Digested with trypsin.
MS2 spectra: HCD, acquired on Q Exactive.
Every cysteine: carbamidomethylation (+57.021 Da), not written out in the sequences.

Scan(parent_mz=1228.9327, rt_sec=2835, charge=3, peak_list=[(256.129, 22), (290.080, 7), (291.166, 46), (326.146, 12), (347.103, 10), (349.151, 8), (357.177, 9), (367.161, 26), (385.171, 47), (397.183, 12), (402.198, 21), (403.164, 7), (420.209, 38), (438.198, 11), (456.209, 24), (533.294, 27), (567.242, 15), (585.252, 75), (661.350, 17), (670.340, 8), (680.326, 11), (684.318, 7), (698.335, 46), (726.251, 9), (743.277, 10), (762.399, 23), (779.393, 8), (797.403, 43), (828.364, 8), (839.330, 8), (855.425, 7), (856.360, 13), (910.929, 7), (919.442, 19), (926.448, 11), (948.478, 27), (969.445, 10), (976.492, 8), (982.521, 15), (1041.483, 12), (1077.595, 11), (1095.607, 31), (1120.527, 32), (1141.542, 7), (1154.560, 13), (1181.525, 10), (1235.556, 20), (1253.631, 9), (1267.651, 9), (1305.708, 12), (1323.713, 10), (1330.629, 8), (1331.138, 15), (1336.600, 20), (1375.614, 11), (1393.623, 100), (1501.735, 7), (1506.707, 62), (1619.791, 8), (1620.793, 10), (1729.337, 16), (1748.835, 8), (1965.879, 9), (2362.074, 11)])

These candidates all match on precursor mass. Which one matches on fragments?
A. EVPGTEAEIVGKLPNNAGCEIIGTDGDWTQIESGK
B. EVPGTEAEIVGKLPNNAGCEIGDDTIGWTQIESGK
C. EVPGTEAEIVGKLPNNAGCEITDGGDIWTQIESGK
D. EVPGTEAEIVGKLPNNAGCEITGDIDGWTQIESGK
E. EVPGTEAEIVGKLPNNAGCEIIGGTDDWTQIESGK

Final answer: A, EVPGTEAEIVGKLPNNAGCEIIGTDGDWTQIESGK. Tally of matched b and y ions: 20 for A, 16 for B, 16 for C, 17 for D and 18 for E.

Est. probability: 95%
Fragment matches: 291.17 [y3+], 420.21 [y4+], 533.29 [y5+], 661.35 [y6+], 762.40 [y7+], 948.48 [y8+], 1120.53 [y10+], 1235.56 [y11+], 1336.60 [y12+], 1393.62 [y13+], 1506.71 [y14+], 1619.79 [y15+], 1748.84 [y16+], 1965.88 [y18+], 2362.07 [y22+], 1181.53 [y22++], 1330.63 [y25++], 684.32 [b7+], 926.45 [b9+], 1323.71 [b13+], 402.20 [y4-H2O+], 1375.61 [y13-H2O+], 1305.71 [b13-H2O+], 256.13 [int. PGT], 290.08 [int. CE], 326.15 [int. PNN], 347.10 [int. GCE], 385.17 [int. PGTE], 397.18 [int. PNNA], 403.16 [int. CEI], 456.21 [int. PGTEA], 585.25 [int. PGTEAE], 1331.14 [y25++ isotope], 1620.79 [y15+ isotope]